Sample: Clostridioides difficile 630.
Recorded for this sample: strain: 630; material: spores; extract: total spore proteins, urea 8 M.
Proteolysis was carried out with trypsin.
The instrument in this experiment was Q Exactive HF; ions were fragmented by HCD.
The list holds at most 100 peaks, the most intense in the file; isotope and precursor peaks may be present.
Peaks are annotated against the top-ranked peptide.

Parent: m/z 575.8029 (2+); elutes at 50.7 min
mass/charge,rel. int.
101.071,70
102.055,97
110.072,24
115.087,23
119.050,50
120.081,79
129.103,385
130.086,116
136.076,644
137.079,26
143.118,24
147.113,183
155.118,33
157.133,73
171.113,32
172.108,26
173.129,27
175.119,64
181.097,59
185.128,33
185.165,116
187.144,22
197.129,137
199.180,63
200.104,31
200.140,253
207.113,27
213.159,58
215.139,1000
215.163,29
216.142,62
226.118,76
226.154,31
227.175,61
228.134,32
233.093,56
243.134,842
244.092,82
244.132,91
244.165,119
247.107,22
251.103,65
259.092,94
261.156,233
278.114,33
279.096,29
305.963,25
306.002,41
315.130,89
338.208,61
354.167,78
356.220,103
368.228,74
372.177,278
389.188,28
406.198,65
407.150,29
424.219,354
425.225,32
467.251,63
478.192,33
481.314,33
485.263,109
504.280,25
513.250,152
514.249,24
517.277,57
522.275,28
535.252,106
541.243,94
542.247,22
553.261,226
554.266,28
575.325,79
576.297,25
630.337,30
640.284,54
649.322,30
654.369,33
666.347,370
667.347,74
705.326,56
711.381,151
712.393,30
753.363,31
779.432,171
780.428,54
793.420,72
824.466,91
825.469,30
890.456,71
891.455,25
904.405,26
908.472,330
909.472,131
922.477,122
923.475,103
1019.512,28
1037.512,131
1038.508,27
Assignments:
m/z 147.113: y1
m/z 261.156: y2
m/z 424.219: y3
m/z 553.261: y4
m/z 666.347: y5
m/z 779.432: y6
m/z 908.472: y7
m/z 1037.512: y8
m/z 243.134: b2
m/z 372.177: b3
m/z 485.263: b4
m/z 890.456: b7
m/z 129.103: y1-H2O
m/z 130.086: y1-NH3
m/z 244.132: y2-NH3
m/z 535.252: y4-H2O
m/z 649.322: y5-NH3
m/z 1019.512: y8-H2O
m/z 354.167: b3-H2O
m/z 467.251: b4-H2O
m/z 215.139: a2
m/z 199.180: IL-CO internal
m/z 227.175: IL internal
m/z 259.092: EE internal
m/z 278.114: YN internal
m/z 338.208: EIL-H2O internal
m/z 356.220: EIL internal
m/z 406.198: LEY internal
m/z 102.055: imm(E)
m/z 136.076: imm(Y)
m/z 137.079: imm(Y) iso1
m/z 216.142: a2 iso1
m/z 425.225: y3 iso1
m/z 554.266: y4 iso1
m/z 667.347: y5 iso1
m/z 891.455: b7 iso1
m/z 909.472: y7 iso1
m/z 1038.508: y8 iso1
Call: LEEILEYNK
Confidence: near certain, 99%
Mods: none
Molecular formula: C52H83N11O18
Monoisotopic mass: 1149.5918 Da
Mass error: -0.4 ppm
Explained intensity: 66%
Cleavages seen: 8 of 8
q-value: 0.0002
Source protein: carbonic anhydrase (cynT, Q186A4)
Position in protein: 4-12
Taxon: Clostridioides difficile
Observed mass: 1149.591 Da
Order taken from the database: none